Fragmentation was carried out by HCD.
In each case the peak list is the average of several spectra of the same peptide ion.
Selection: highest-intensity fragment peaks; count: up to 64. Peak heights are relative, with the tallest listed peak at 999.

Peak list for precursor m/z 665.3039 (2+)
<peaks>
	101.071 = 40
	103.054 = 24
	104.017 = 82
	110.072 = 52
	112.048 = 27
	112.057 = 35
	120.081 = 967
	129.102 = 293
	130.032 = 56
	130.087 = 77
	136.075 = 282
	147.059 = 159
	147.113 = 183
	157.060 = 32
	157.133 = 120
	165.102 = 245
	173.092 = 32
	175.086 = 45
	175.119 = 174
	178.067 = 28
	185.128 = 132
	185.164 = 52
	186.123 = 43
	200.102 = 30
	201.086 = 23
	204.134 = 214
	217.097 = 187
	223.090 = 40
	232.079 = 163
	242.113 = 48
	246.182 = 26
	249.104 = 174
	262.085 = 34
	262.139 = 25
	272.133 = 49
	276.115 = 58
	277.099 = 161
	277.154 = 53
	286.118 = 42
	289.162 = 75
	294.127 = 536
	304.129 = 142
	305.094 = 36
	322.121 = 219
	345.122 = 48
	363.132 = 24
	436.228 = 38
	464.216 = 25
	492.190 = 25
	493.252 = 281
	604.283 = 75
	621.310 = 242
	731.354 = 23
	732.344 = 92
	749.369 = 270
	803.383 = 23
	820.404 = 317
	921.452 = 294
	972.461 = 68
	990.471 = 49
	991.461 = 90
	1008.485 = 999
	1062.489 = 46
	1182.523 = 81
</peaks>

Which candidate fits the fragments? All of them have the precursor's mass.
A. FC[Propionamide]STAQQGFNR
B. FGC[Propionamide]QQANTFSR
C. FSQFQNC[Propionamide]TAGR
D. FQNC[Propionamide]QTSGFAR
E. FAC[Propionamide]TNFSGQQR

Answer: A
Match counts for b and y ions: 11 for A, 2 for B, 3 for C, 2 for D and 2 for E.

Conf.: very strong
Peak labels:
  101.071 Q immonium
  120.081 F immonium
  173.092 TA internal
  175.119 y1
  200.102 AQ internal
  262.085 C[Propionamide]S internal
  272.133 y2-NH3
  289.162 y2
  294.127 a2
  322.121 b2
  345.122 C[Propionamide]ST-H2O internal
  363.132 C[Propionamide]ST internal
  436.228 y3
  492.190 b4-H2O
  493.252 y4
  604.283 y5-NH3
  621.310 y5
  732.344 y6-NH3
  749.369 y6
  803.383 y7-NH3
  820.404 y7
  921.452 y8
  990.471 y9-H2O
  991.461 y9-NH3
  1008.485 y9
  1182.523 y10